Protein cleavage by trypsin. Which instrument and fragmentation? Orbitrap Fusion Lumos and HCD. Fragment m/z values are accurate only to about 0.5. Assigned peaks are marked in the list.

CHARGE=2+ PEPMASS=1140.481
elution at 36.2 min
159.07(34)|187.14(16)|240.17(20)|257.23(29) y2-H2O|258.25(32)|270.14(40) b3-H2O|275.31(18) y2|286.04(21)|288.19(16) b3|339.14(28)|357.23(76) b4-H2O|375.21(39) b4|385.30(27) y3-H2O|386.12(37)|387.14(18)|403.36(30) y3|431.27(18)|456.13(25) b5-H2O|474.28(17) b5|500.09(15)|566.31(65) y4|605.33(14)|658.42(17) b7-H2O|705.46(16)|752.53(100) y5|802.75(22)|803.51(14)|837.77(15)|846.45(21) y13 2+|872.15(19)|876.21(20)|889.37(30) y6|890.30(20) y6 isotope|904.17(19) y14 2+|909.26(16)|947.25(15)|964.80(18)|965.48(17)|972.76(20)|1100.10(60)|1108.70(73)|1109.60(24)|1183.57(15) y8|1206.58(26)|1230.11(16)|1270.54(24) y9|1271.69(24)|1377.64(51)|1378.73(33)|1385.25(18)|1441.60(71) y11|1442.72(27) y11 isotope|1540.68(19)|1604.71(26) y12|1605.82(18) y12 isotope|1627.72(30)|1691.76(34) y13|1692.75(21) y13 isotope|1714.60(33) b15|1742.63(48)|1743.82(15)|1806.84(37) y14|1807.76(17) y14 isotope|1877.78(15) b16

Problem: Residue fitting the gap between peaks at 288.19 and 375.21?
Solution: Subtraction gives 87.02, which matches the residue mass of serine (S) (87.03).

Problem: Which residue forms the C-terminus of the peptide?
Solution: Lysine (K).

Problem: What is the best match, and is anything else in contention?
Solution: ASESVDSYGNSFM[Oxidation]HWYQQK - 99%

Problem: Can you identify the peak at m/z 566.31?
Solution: m/z 566.31 is assigned as y4, that is, the last 4 residues (YQQK), charge 1+.